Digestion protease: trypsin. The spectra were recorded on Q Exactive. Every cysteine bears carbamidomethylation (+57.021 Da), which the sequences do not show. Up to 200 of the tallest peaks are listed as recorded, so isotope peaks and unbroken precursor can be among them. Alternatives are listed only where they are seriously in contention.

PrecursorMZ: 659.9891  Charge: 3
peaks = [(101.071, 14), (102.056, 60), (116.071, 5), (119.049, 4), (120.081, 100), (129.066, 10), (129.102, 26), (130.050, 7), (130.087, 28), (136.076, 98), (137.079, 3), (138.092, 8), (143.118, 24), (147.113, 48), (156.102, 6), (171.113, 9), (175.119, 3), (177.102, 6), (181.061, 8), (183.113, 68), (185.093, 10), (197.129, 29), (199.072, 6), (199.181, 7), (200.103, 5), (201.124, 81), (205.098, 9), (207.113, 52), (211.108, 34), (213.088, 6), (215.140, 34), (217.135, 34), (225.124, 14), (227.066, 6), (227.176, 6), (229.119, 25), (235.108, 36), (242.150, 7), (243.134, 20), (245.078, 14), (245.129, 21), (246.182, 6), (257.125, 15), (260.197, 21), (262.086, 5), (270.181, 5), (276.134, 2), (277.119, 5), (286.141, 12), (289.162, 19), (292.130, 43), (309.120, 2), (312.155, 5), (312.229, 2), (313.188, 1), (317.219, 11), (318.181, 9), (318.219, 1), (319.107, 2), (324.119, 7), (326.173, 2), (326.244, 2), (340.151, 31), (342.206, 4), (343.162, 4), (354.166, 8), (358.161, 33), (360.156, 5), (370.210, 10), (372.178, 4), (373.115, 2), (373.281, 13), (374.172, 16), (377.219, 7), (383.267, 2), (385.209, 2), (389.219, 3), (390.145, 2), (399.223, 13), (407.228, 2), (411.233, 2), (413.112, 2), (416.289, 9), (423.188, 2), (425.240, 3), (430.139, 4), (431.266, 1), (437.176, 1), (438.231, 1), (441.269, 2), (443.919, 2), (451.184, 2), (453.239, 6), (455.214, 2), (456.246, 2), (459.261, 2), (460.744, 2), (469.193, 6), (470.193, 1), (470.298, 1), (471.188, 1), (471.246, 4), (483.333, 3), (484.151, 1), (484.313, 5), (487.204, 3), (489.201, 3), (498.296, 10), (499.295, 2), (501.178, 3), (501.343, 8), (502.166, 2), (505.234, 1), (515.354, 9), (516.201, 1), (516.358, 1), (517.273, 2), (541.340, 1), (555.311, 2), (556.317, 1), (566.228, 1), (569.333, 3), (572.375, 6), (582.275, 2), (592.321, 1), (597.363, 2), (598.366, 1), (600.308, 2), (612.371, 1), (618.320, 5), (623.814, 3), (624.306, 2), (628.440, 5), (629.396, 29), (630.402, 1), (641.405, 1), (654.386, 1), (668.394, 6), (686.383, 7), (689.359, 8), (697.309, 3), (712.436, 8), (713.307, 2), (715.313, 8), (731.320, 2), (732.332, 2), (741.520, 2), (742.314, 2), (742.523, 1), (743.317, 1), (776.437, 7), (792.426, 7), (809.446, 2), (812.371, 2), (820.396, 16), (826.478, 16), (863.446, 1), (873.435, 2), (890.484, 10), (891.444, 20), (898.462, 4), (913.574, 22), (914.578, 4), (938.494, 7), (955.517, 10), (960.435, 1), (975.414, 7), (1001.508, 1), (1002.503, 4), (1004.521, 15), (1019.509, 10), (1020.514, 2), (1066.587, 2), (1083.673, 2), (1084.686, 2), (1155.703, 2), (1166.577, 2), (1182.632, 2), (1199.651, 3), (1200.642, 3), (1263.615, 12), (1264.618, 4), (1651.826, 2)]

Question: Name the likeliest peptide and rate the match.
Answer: EVELEDPFENM(ox)GAQLLK
Assignment confidence: 99%

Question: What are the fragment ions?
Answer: 120.081 -> immonium F; 201.124 -> a2; 102.056 -> a1; 147.113 -> y1; 211.108 -> b2-H2O; 358.161 -> b3; 340.151 -> b3-H2O; 629.396 -> y6; 130.087 -> y1-NH3; 129.102 -> y1-H2O; 229.119 -> b2; 260.197 -> y2; 826.478 -> y8-CH4SO; 374.172 -> internal-PFE; 257.125 -> internal-GAQ; 101.071 -> immonium Q; 373.281 -> y3; 890.484 -> y8; 955.517 -> y9-CH4SO; 1019.509 -> y9; 370.210 -> internal-GAQL; 712.436 -> y7-CH4SO; 354.166 -> internal-ELE-H2O; 501.343 -> y4; 715.313 -> b6; 776.437 -> y7; 572.375 -> y5; 453.239 -> b4-H2O; 484.313 -> y4-NH3; 360.156 -> internal-DPF; 372.178 -> internal-ELE; 471.246 -> b4; 1002.503 -> y9-NH3; 1199.651 -> y11-CH4SO; 623.814 -> y11-NH3++; 487.204 -> internal-ELED; 489.201 -> internal-EDPF; 697.309 -> b6-H2O; 483.333 -> y4-H2O; 390.145 -> internal-NM(ox)GA; 319.107 -> internal-NM(ox)G; 873.435 -> y8-NH3; 812.371 -> b7; 1020.514 -> y9 13C; 1166.577 -> y10; 582.275 -> b5-H2O; 455.214 -> internal-LEDP; 1001.508 -> y9-H2O; 630.402 -> y6 13C; 612.371 -> y6-NH3; 313.188 -> internal-AQL
Probable second peptide in the scan: YAGIGDIIVVAVK (2+), giving 235.108 -> b2; 246.182 -> y2; 292.130 -> b3; 317.219 -> y3; 416.289 -> y4; 515.354 -> y5; 628.440 -> y6; 741.520 -> y7; 913.574 -> y9; 1083.673 -> y11